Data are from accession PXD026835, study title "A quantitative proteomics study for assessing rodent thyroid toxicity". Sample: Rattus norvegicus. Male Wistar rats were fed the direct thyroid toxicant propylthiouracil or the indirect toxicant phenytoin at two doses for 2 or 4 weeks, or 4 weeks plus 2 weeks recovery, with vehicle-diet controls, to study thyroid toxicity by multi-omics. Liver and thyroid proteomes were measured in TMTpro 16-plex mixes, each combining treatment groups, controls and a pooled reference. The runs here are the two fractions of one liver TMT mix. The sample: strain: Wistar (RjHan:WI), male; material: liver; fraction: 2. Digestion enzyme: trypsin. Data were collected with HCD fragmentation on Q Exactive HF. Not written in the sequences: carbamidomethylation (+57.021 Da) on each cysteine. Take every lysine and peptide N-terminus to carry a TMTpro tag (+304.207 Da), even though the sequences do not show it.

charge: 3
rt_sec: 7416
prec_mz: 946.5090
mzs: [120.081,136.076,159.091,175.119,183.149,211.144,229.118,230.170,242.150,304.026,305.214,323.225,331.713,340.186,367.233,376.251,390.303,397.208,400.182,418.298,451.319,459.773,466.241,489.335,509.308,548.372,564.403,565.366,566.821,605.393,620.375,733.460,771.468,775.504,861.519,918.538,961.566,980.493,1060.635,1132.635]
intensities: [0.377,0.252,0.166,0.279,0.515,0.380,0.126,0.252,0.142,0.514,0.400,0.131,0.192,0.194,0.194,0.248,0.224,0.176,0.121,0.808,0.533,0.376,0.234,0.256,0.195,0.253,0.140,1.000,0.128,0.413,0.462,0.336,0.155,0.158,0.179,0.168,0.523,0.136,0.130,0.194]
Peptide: IFPIADVPLETEDLTNWLYQR
Match confidence: strong, 90%
Mods: only the fixed ones
Theoretical neutral mass: 2836.4972 Da
Bond coverage: 8 of 20
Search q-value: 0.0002
Order not fixed by the main ion series: P3-I4, A5-D6, P8-L14, T15-L18, Y19-Q20
What each peak is:
immonium F	120.081
immonium Y	136.076
immonium W	159.091
y1	175.119
intact tag	305.214
int(PLE)	340.186
a1	390.303
int(PIAD)	397.208
b1	418.298
y3	466.241
b2	565.366
b4	775.504
b6	961.566
y7	980.493
b7	1060.635